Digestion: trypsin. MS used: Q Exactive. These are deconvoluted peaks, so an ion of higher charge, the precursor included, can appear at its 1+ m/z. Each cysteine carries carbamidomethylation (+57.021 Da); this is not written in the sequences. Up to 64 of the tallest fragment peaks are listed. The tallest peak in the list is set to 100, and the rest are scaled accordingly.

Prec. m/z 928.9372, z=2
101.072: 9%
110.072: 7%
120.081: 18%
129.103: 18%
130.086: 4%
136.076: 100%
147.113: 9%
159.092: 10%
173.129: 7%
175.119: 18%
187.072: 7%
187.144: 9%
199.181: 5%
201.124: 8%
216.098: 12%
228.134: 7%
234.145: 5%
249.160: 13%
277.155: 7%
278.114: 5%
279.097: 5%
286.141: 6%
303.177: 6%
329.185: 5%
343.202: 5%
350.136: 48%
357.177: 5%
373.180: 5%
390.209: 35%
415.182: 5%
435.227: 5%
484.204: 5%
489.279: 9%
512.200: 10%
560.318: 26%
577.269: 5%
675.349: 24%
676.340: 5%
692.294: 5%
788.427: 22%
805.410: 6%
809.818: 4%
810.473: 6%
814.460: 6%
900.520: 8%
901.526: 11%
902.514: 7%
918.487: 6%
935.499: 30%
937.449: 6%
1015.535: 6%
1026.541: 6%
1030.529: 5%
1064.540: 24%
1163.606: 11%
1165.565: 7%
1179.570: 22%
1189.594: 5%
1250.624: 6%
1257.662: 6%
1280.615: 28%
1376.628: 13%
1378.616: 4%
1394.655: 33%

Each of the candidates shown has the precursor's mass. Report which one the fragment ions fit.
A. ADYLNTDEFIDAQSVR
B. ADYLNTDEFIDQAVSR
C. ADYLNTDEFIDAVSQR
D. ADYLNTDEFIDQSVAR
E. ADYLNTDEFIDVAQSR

Best fit: C
Series b and y, matched ions: 13 for A, 12 for B, 15 for C, 12 for D and 13 for E.

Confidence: 99%
Annotated peaks:
- 101.072: Imm-Q
- 120.081: Imm-F
- 136.076: Imm-Y
- 175.119: y1
- 187.072: b2
- 216.098: NT internal
- 228.134: LN internal
- 249.160: YL-CO internal
- 277.155: YL internal
- 279.097: DY internal
- 286.141: DAV internal
- 303.177: y2
- 329.185: LNT internal
- 350.136: b3
- 373.180: y3-NH3
- 390.209: y3
- 489.279: y4
- 560.318: y5
- 577.269: b5
- 675.349: y6
- 788.427: y7
- 935.499: y8
- 1064.540: y9
- 1179.570: y10
- 1280.615: y11
- 1394.655: y12